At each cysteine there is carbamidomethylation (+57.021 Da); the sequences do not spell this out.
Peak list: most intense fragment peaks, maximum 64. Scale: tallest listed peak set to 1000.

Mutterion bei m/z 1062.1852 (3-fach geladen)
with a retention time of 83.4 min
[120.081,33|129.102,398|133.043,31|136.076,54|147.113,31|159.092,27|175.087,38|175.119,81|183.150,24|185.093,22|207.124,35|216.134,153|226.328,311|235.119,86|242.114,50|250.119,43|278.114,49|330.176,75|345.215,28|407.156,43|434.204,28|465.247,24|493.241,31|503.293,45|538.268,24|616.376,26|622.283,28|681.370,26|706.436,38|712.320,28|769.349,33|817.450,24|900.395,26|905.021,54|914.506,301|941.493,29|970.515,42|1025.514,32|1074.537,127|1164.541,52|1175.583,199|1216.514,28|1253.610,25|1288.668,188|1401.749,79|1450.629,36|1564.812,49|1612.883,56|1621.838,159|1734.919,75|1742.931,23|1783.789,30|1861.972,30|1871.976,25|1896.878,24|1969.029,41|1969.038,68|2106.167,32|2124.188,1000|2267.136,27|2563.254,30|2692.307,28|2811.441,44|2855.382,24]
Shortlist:
* SKNYEFM[+15.9949]WNPHLGYILTCPSNLGTGLR - 95%
Modified residues: oxidation on M7; Formula: C143H214N38O41S2; Calculated monoisotopic mass: 3183.5270 Da; Error: +2.1 ppm; Bond coverage: 19 of 26; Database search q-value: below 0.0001; From protein: Creatine kinase B-type (Ckb, P07335); Organism: Rattus norvegicus; Observed mass: 3183.534 Da
Assignments: 175.119 -> y1+; 503.293 -> y5+; 616.376 -> y6+; 817.450 -> y8+; 914.506 -> y9+; 1074.537 -> y10+; 1175.583 -> y11+; 1288.668 -> y12+; 1401.749 -> y13+; 1564.812 -> y14+; 1621.838 -> y15+; 1734.919 -> y16+; 1871.976 -> y17+; 1969.029 -> y18+; 2563.254 -> y22+; 2692.307 -> y23+; 2855.382 -> y24+; 216.134 -> b2+; 330.176 -> b3+; 493.241 -> b4+; 622.283 -> b5+; 769.349 -> b6+; 1216.514 -> b9+; 1450.629 -> b11+; 1783.789 -> b14+; 1896.878 -> b15+; 465.247 -> a4+; 185.093 -> internal PS; 207.124 -> internal PH-CO; 235.119 -> internal PH; 250.119 -> internal NY-CO; 278.114 -> internal NY; 407.156 -> internal NYE; 681.370 -> internal PHLGYI; 120.081 -> immonium F; 133.043 -> immonium C(cam); 136.076 -> immonium Y; 159.092 -> immonium W

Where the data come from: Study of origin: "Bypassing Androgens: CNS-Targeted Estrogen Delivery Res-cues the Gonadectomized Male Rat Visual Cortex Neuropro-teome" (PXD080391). The specimen is from Rattus norvegicus. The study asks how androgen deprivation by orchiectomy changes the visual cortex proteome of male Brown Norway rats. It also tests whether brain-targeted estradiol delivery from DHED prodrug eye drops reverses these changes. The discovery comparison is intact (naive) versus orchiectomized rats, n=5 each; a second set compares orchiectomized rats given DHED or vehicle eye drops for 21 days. Recorded for this sample: strain: Brown Norway; material: visual cortex; treatment: orchiectomy. Cleaved with trypsin. Spectra from Orbitrap Exploris 480.